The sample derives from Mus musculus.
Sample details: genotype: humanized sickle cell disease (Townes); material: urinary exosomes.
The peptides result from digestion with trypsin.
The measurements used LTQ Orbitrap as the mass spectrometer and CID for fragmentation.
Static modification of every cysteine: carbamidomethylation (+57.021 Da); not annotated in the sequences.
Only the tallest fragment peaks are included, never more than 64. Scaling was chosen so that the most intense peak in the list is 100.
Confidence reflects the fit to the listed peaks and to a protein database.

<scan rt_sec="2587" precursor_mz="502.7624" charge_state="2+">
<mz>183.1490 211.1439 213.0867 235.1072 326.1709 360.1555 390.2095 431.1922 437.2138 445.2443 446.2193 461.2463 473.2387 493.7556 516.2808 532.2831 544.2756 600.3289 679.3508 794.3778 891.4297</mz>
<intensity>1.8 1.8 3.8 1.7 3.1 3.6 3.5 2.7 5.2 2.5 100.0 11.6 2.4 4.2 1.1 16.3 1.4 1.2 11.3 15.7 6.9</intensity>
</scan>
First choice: IPDFAANTR, 0.99
Elemental formula: C44H69N13O14; Calculated monoisotopic mass: 1003.5087 Da; Bond coverage: 6 of 8; From protein: Lacrein (Gm1553, Q66VB7); Species: Mus musculus; Neutral mass: 1003.510 Da
Fragment assignments: a2 (183.1490), b2 (211.1439), int. PD (213.0867), b3 (326.1709), int. PDF (360.1555), y3 (390.2095), int. PDFA (431.1922), y8-H2O++ (437.2138), a4 (445.2443), y8++ (446.2193), y4 (461.2463), b4 (473.2387), prec-H2O++ (493.7556), a5 (516.2808), y5 (532.2831), b5 (544.2756), y6 (679.3508), y7 (794.3778), y8 (891.4297)